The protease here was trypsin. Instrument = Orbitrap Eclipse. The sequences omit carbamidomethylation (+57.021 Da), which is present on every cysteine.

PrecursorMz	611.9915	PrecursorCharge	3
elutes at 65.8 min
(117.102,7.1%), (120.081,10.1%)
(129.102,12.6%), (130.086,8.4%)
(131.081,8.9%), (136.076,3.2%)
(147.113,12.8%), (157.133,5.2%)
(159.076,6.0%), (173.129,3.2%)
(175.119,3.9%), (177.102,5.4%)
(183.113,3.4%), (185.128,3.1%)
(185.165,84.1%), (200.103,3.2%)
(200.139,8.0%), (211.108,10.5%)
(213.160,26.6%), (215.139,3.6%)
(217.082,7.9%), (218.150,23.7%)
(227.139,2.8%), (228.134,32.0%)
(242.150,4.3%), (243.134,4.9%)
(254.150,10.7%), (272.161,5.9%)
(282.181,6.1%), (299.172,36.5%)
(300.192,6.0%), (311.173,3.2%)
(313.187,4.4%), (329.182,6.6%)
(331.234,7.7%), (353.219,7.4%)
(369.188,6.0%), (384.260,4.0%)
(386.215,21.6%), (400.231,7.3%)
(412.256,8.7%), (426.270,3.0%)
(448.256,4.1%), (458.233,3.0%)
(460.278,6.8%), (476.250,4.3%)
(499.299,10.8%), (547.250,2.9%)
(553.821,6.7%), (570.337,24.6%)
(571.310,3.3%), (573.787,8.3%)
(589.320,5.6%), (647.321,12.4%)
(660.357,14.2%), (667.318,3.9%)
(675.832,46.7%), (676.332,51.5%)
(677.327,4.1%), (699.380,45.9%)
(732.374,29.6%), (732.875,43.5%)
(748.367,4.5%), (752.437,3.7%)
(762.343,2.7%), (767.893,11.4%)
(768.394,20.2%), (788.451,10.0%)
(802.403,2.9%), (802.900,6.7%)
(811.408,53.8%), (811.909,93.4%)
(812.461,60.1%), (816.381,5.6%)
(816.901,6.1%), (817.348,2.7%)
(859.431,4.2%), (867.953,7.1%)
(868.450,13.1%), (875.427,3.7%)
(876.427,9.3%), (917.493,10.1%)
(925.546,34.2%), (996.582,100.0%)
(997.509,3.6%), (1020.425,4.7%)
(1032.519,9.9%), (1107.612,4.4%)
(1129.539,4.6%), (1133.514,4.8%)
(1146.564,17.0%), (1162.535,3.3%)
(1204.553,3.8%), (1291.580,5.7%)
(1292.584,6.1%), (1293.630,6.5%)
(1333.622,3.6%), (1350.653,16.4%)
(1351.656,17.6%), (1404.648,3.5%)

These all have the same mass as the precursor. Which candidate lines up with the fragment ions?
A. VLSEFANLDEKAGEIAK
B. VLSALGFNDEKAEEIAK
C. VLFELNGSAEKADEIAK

B, peptide VLSALGFNDEKAEEIAK. The matched b and y ions number 9 for A, 21 for B and 7 for C.

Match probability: 99%
Assigned peaks:
m/z 811.909: y15^2+ isotope
m/z 185.165: a2
m/z 811.408: y15^2+
m/z 676.332: y12^2+ isotope
m/z 675.832: y12^2+
m/z 732.875: y13^2+ isotope
m/z 732.374: y13^2+
m/z 213.160: b2
m/z 218.150: y2
m/z 386.215: y7-NH3^2+
m/z 768.394: y14^2+ isotope
m/z 1351.656: y12 isotope
m/z 1146.564: y10
m/z 1350.653: y12
m/z 660.357: y6
m/z 868.450: y16^2+ isotope
m/z 147.113: y1
m/z 129.102: y1-H2O
m/z 647.321: y11^2+
m/z 767.893: y14^2+
m/z 254.150: internal LSA-H2O
m/z 917.493: y8
m/z 120.081: Imm-F
m/z 788.451: y7
m/z 1032.519: y9
m/z 130.086: y1-NH3
m/z 573.787: y10^2+
m/z 200.139: y2-H2O
m/z 331.234: y3
m/z 353.219: b4-H2O
m/z 867.953: y16^2+
m/z 460.278: y4
m/z 802.900: y15-NH3^2+
m/z 329.182: internal EKA
m/z 1293.630: y11
m/z 282.181: b3-H2O
m/z 300.192: b3
m/z 272.161: internal LSA
m/z 589.320: y5
m/z 1129.539: y10-NH3
m/z 242.150: internal ALG
m/z 859.431: y16-NH3^2+
m/z 667.318: y12-NH3^2+
m/z 1333.622: y12-NH3
m/z 571.310: y5-H2O
m/z 311.173: internal EKA-H2O
m/z 802.403: y15-H2O^2+
Probably mixed in: VQALLEALPNR, 2+, precursor 612.36. Ions: y1 175.119, b2 228.134, b3 299.172, b4 412.256, y4 499.299, y5 570.337, y6 699.380, y7 812.461, y8 925.546, y9 996.582